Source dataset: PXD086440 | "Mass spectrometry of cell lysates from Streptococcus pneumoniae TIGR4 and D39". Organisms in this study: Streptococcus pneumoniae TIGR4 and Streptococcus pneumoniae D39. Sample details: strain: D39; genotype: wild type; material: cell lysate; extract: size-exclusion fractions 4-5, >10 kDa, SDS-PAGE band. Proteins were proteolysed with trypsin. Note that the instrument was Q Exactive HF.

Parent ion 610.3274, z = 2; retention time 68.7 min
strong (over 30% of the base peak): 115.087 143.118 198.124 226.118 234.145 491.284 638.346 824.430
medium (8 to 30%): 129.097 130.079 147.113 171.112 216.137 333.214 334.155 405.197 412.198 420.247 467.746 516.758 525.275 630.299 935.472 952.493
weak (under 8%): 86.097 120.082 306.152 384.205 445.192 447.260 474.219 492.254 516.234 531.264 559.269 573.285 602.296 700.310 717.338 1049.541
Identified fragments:
- 147.113: y_1
- 234.145: y_2
- 333.214: y_3
- 420.247: y_4
- 491.284: y_5
- 638.346: y_6
- 824.430: y_7
- 952.493: y_8
- 1049.541: y_9
- 525.275: y_9²⁺
- 171.112: b_2
- 216.137: y_2-H2O
- 467.746: y_8-H2O²⁺
- 516.758: y_9-NH3²⁺
- 143.118: a_2
- 198.124: int PQ-CO
- 226.118: int PQ
- 334.155: int WF
- 412.198: int PQW
- 559.269: int PQWF
- 630.299: int PQWFA
- 717.338: int PQWFAS
- 120.082: immonium F
Possible sequences:
#1 AVPQWFASVSK - 99%
Modified residues: none; Chemical formula: C58H86N14O15; Precursor mass error: +0.4 ppm; Intensity explained: 78%; Bonds covered: 9 of 10; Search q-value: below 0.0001; Source protein: Isoleucine--tRNA ligase (ileS, Q04JB0); Observed mass: 1218.640 Da